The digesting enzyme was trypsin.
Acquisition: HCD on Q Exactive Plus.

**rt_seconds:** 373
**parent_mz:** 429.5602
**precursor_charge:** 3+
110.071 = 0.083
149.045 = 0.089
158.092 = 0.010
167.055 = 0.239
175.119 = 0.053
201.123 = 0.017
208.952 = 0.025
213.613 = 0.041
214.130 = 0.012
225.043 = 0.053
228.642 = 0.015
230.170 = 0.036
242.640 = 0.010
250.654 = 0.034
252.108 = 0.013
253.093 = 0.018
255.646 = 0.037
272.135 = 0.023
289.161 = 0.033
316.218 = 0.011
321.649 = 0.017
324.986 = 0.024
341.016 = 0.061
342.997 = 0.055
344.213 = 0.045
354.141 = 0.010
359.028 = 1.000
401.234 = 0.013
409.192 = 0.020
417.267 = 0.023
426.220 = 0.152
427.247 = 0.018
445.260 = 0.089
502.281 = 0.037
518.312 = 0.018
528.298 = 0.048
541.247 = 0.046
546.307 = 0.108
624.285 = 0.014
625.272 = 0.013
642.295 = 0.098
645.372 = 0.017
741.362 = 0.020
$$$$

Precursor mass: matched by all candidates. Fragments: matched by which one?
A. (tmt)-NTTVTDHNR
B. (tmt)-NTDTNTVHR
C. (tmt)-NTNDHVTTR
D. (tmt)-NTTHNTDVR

It's A: (tmt)-NTTVTDHNR.

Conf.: 99%
Peak labels: 175.119 y1, 289.161 y2, 426.220 y3, 213.613 y3(2+), 541.247 y4, 642.295 y5, 321.649 y5(2+), 741.362 y6, 344.213 b1, 445.260 b2, 546.307 b3, 645.372 b4, 158.092 y1-NH3, 272.135 y2-NH3, 409.192 y3-NH3, 624.285 y5-H2O, 625.272 y5-NH3, 427.247 b2-H2O, 528.298 b3-H2O, 316.218 a1, 417.267 a2, 518.312 a3, 354.141 int TDH, 110.071 H immonium, 230.170 intact tag